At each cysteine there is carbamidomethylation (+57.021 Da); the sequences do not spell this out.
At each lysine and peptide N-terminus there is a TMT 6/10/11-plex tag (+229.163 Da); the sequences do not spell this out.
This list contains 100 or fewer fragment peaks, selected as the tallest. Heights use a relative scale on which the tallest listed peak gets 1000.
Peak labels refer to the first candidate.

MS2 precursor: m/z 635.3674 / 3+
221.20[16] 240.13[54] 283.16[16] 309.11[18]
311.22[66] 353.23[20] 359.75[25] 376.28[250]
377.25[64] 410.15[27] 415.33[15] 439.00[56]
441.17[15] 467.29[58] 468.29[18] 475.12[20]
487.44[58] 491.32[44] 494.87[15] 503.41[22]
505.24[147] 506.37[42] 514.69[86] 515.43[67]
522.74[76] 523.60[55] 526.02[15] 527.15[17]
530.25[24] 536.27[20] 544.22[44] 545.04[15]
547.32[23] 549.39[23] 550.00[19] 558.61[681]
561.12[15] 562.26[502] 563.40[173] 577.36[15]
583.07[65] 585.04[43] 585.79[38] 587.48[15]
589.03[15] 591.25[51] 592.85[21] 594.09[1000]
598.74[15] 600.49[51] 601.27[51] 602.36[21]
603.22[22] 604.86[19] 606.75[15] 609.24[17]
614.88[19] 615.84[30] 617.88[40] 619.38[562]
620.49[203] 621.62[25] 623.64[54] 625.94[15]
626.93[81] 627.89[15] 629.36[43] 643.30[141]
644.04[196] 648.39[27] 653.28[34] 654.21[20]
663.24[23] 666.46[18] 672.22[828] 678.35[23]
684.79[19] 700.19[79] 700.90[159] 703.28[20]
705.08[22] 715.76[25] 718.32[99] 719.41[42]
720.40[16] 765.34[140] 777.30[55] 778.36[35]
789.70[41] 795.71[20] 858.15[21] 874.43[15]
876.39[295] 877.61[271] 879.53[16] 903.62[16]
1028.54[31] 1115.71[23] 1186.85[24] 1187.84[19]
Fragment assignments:
376.28: y1
377.25: y1 13C
505.24: y2
506.37: y2 13C
514.69: y9^2
522.74: b8^2
544.22: y3-18
545.04: y3-18 13C
558.61: b9^2
562.26: y3
563.40: y3 13C
594.09: b10^2
601.27: y4-18
619.38: y4
620.49: y4 13C
643.30: b11^2
648.39: b4
672.22: b12^2
718.32: y5
719.41: y5 13C
765.34: b14^2
777.30: b5
778.36: b5 13C
876.39: b6
1028.54: y9
Rank 1: AYALEVPAAAVGGEK (secure, 99%)
Modified residues: only the fixed ones
Precursor mass error: -0.9 ppm
Intensity explained: 67%
Taxon: Homo sapiens
Neutral mass: 1903.080 Da
Termini: one end was not made by the enzyme

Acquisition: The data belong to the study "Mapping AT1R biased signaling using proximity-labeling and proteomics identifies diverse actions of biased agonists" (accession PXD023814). The biological material was derived from Homo sapiens. Experimental condition: material: cells (streptavidin-enriched proximity-labeled proteins); genotype: doxycycline-inducible AT1R-APEX overexpression; extract: biotin-streptavidin enrichment; method: TMT multiplexed labeling, Orbitrap. Proteins were subjected to digestion with trypsin. The fragmentation method was CID. The fragment scans are low resolution (about ±0.5 m/z).